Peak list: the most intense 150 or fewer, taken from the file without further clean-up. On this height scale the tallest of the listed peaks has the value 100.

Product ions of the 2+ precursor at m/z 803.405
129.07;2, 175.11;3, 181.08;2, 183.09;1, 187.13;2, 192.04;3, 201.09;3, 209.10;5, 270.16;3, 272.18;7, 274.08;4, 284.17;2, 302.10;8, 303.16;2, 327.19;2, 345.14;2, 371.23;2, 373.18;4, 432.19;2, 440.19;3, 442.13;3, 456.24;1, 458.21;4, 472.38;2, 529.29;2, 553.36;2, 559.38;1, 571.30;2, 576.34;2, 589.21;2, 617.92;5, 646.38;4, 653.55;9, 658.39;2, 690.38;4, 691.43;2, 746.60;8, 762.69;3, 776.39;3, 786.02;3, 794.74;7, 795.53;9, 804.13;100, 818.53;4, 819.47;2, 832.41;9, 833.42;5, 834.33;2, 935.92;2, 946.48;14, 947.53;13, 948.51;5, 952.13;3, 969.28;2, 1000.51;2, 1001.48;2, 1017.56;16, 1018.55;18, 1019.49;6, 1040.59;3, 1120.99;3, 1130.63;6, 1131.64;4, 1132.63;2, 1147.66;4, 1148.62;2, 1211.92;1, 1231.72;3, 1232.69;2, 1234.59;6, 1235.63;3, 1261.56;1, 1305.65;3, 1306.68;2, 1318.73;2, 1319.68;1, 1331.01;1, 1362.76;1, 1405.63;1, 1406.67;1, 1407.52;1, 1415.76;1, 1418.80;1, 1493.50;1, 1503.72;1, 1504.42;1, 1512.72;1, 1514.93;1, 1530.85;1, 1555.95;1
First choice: LSSSTLANGESSSLPR (0.99)
Modified residues: none
Monoisotopic mass: 1604.8006 Da
Bond coverage: 12 of 15
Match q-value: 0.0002
Species: Mus musculus
Neutral mass: 1604.795 Da
Annotation: 175.11 (y1+), 183.09 (b2-H2O+), 201.09 (b2+), 270.16 (b3-H2O+), 272.18 (y2+), 458.21 (b5-H2O+), 472.38 (y4+), 559.38 (y5+), 571.30 (b6-H2O+), 589.21 (b6+), 646.38 (y6+), 794.74 (parent-H2O++), 832.41 (y8+), 833.42 (y8+ iso1), 946.48 (y9+), 1000.51 (y10-NH3+), 1017.56 (y10+), 1130.63 (y11+), 1131.64 (y11+ iso1), 1231.72 (y12+), 1232.69 (y12+ iso1), 1318.73 (y13+), 1319.68 (y13+ iso1), 1405.63 (y14+), 1406.67 (y14+ iso1)

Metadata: The sample originates from Mus musculus. Conditions of this sample: strain: TX1072 female embryonic stem cell line or derived clone; material: embryonic stem cell nuclear extract; extract: anti-FLAG immunoprecipitation, on-bead digest. Enzymatic digestion was performed using trypsin. Fragmentation: HCD; instrument: Orbitrap Fusion. Fragments were measured at unit resolution, so match them within 0.5 m/z.